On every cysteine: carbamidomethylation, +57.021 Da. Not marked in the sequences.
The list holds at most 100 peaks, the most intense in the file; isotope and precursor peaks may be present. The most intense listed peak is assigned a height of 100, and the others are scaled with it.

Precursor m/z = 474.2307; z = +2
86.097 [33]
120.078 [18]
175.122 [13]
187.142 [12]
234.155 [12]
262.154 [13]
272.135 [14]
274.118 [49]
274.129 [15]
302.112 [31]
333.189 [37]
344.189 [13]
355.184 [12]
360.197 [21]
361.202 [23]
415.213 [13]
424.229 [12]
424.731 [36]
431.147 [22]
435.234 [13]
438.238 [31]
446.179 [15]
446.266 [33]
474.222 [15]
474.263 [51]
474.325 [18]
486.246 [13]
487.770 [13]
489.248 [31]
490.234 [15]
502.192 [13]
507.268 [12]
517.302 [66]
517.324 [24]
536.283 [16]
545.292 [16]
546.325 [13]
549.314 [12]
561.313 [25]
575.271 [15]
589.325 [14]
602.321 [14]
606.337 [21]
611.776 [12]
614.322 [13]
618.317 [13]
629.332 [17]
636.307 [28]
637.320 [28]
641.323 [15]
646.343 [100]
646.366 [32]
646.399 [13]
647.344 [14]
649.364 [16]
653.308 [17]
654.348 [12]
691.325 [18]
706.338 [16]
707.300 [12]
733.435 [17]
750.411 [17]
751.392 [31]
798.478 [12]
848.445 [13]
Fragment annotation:
* 175.12 = y_1
* 262.15 = y_2
* 333.19 = y_3
* 446.27 = y_4
* 517.30 = y_5
* 646.34 = y_6
* 302.11 = b_2
* 431.15 = b_3
* 502.19 = b_4
* 629.33 = y_6-17
* 274.12 = a_2
* 86.10 = Imm-L/I
* 647.34 = y_6 iso1
Top hit: DWEAIASR
Conf.: very high
Other possibilities: none
Modified residues: none | Chemical formula: C41H62N12O14 | Calculated mass: 946.4508 Da | Matched intensity: 32% | Backbone bonds with an ion: 6 of 7 | Source protein: YLP motif-containing protein 1 (YLPM1, P49750) | Residues: 2069-2076 | Residues whose order the peaks leave open: D1-W2

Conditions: Sample source (organism): Homo sapiens. The sample: strain: 201B7 induced pluripotent stem cell line (passage 32); material: cell lysate tryptic digest. Proteins were proteolysed with trypsin. The experiment used TripleTOF 5600 as its mass spectrometer.